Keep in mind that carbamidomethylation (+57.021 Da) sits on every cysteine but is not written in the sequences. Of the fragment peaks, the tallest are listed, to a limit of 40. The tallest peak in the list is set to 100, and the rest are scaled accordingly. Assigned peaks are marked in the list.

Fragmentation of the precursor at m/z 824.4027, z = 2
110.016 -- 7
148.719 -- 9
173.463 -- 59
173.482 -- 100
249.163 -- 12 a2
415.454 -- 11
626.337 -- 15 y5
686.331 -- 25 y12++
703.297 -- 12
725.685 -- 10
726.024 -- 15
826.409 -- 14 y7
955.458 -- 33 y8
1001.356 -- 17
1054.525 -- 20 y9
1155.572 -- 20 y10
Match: LYSETVEAEHLSNR, probability 90%
Mods: none
Elemental formula: C70H110N20O26
Theoretical neutral mass: 1646.7900 Da
Share of listed intensity explained: 37%
Bonds covered: 6 of 13
Residues whose order the peaks leave open: L1-Y2, S3-E4, A8-E9, H10-R14

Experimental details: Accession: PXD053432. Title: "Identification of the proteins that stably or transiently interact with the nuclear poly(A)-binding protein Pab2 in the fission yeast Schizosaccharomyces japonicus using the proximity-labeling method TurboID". The sample under study is from Schizosaccharomyces japonicus. The study asks which proteins stably or transiently associate with the nuclear poly(A)-binding protein Pab2 in fission yeast Schizosaccharomyces japonicus, as part of work on Pab2's role in centromeric heterochromatin. Biotinylated proteins from a strain expressing Pab2-TurboID were compared with those from the untagged parental strain. The sample: material: vegetative cells; genotype: Pab2-TurboID fusion; treatment: bait: Pab2-TurboID proximity labeling; extract: streptavidin enrichment of biotinylated proteins. Peptides were generated by digestion with trypsin. Fragmentation was carried out by HCD, with Orbitrap Fusion as the instrument.